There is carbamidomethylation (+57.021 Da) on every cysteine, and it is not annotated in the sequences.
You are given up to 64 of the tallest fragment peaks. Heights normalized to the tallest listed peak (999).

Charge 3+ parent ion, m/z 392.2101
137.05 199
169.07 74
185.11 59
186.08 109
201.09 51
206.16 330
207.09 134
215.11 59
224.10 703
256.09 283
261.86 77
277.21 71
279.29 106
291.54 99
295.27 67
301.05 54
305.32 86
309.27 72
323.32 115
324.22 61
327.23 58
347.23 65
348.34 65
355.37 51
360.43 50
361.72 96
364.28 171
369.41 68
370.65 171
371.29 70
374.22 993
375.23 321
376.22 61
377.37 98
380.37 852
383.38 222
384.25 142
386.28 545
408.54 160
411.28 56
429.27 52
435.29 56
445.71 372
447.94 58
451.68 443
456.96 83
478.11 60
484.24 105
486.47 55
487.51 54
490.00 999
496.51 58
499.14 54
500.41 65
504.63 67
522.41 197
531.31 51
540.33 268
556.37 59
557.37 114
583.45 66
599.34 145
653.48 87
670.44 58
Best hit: R[Label:13C(6)15N(4)]LMEISSYR[Label:13C(6)15N(4)]
ID confidence: 0.99
Also possible: none found
Calculated mass: 1173.6079 Da; Mass error: +0.5 ppm; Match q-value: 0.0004; Organism: Staphylococcus aureus
Fragment annotation:
mz,ion
185.11,y(1)
435.29,y(3)
411.28,b(3)
206.16,b(3)^2+
540.33,b(4)
653.48,b(5)
327.23,b(5)^2+
370.65,b(6)^2+
361.72,b(6)-H2O^2+
522.41,y(4) or b(4)-H2O
386.28,parent-H2O^3+

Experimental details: The sample was obtained from Staphylococcus aureus subsp. aureus str. Newman. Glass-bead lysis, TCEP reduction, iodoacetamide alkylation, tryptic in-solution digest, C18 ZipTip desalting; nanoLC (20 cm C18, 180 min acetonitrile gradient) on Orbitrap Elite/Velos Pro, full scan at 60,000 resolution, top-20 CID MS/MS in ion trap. Proteins were digested with trypsin. MS/MS fragmentation: CID. The fragment scans are low resolution (about ±0.5 m/z).